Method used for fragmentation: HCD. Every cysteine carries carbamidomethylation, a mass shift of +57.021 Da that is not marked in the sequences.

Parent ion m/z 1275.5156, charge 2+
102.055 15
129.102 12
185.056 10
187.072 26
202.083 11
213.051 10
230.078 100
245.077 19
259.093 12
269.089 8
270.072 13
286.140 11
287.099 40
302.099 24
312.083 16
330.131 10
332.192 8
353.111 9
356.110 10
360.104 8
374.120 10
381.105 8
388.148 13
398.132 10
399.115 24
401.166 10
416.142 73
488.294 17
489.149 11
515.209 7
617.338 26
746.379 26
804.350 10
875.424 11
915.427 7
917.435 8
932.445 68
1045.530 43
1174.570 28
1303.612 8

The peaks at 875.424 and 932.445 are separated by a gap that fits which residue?
It works out to 57.021, which fits glycine (G) (residue mass 57.021).

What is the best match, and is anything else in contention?
NDGEVDDEEDEEELGEEERGQK
Confidence: confident

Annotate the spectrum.
  230.08 b2+
  416.14 b4+
  932.45 y8+
  1045.53 y9+
  287.10 b3+
  1174.57 y10+
  187.07 int GE
  746.38 y6+
  617.34 y5+
  302.10 int DGE
  399.12 b4-NH3+
  245.08 int DE
  488.29 y4+
  102.06 imm. E
  388.15 a4+
  270.07 b3-NH3+
  259.09 int EE
  129.10 y1-H2O+
  489.15 int DDEE
  286.14 int GEV
  202.08 a2+
  875.42 y7+
  330.13 int VDD
  356.11 int DEE-H2O
  213.05 b2-NH3+
  374.12 int DEE
  398.13 b4-H2O+
  401.17 int DGEV
  269.09 b3-H2O+
  332.19 y3+
  1303.61 y11+
  360.10 int DDE
  515.21 b5+

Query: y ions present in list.
y3, y4, y5, y6, y7, y8, y9, y10 and y11.

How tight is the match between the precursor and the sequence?
The theoretical m/z is 1275.5153, which gives an error of +0.2 ppm.